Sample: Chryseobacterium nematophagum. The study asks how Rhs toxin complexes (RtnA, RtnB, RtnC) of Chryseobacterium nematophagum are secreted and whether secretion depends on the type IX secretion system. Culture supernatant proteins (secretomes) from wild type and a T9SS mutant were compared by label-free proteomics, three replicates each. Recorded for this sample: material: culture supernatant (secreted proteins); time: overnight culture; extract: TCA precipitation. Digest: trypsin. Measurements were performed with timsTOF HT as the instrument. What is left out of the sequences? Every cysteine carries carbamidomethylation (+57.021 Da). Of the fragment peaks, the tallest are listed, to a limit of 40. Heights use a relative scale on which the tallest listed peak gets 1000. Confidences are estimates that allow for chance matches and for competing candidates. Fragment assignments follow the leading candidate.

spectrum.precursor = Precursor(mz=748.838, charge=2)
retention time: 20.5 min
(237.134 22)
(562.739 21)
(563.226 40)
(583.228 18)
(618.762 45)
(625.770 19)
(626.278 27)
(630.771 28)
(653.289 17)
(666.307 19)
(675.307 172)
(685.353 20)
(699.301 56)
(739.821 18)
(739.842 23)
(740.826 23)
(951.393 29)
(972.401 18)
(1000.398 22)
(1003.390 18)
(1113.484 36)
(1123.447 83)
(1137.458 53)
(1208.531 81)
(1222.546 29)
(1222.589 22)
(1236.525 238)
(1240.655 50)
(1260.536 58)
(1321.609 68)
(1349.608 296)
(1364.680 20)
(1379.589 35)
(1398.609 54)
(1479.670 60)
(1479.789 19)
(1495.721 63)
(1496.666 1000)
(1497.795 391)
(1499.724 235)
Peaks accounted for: b2 (237.134); b10 2+ (618.762); y10 2+ (630.771); b11-H2O 2+ (666.307); b11 2+ (675.307); y11 2+ (699.301); b7 (951.393); y8 (1003.390); b9 (1123.447); a10 (1208.531); b10 (1236.525); y10 (1260.536); a11 (1321.609); b11 (1349.608); y11-H2O (1379.589); precursor (1496.666)
Proposed peptides:
1. VHKECCHGDLLE [very strong, 99%]
Taxon: Bos taurus
Termini: one end was not made by the enzyme